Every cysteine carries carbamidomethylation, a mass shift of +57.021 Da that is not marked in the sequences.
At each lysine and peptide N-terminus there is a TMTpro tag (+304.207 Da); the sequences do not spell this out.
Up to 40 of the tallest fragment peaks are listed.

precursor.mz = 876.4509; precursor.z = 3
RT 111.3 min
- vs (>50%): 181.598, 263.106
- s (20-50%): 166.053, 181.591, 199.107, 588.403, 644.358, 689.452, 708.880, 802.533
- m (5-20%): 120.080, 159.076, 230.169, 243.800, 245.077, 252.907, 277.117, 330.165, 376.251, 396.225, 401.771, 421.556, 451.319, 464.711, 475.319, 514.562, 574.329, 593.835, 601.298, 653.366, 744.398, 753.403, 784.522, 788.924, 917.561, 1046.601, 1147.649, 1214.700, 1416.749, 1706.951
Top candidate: AVLTIDETGTEAAAATVFEAVPM(ox)
Confidence: fairly high
Modifications: oxidation on M23
Molecular formula: C109[13C]7H188N24[15N]2O40S
Precursor neutral mass: 2626.331 Da
Cleavage: one end was not made by the enzyme
Peak labels: 263.106 -> y(2), 689.452 -> b(4), 802.533 -> b(5), 166.053 -> y(1), 588.403 -> b(3), 199.107 -> y(2)-CH4SO, 120.080 -> immonium F, 1046.601 -> b(7), 917.561 -> b(6), 1147.649 -> b(8), 475.319 -> b(2), 784.522 -> b(5)-H2O, 245.077 -> internal DE, 376.251 -> b(1), 277.117 -> internal FE, 330.165 -> internal TID, 1416.749 -> b(11)-H2O, 159.076 -> internal TG

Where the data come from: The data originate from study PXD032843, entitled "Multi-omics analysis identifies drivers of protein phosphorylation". In terms of species, the sample is from Mus musculus. Conditions of this sample: strain: Collaborative Cross strains (mixed in multiplex); material: heart; treatment: fasted 6 hours; extract: Fe-NTA phosphopeptide enrichment; multiplexed samples: male and female mice of 58 Collaborative Cross strains plus pooled reference. Cleavage enzyme: trypsin. Note that fragmentation was by HCD.